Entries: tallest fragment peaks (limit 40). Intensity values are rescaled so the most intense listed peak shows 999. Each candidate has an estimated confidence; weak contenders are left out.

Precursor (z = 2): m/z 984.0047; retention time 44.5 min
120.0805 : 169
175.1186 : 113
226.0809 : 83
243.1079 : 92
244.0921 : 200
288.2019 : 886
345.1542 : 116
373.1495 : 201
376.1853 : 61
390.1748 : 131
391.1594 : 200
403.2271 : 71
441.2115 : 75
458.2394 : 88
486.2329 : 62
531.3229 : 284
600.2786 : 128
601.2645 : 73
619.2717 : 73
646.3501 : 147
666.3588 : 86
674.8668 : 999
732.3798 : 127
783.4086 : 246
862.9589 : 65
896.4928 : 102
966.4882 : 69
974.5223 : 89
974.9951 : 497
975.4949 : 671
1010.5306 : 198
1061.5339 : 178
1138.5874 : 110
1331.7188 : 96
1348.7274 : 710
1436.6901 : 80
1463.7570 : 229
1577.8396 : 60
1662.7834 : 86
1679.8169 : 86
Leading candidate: Q(+0.98)NFIDPLQNLHDKDLR, 45%; or QN(+0.98)FIDPLQNLHDKDLR, 30%; or QNFIDPLQNLHDKDLR as its M+1 isotope, 10%
From protein: Endophilin-A1 (SH3GL2, Q99962)
Protein's organism: Homo sapiens
Neutral mass: 1965.995 Da
Peak identities for the first candidate: 674.8668 y11^2; 288.2019 y2; 1348.7274 y11; 975.4949 p-NH3^2; 974.9951 p-H2O^2; 531.3229 y4; 783.4086 y6; 1463.7570 y12; 373.1495 b3-H2O; 391.1594 b3; 244.0921 b2; 1010.5306 y8; 120.0805 imm. F; 646.3501 y5; 732.3798 y12^2; 175.1186 y1; 1138.5874 y9; 896.4928 y7; 243.1079 QN internal; 1662.7834 b14-NH3; 666.3588 y11-NH3^2; 226.0809 b2-H2O; 619.2717 b5; 601.2645 b5-H2O; 403.2271 y3; 486.2329 b4-H2O; 376.1853 FID internal

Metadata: The origin of the sample is Homo sapiens. Cleaved with trypsin. Peptides were fragmented with HCD.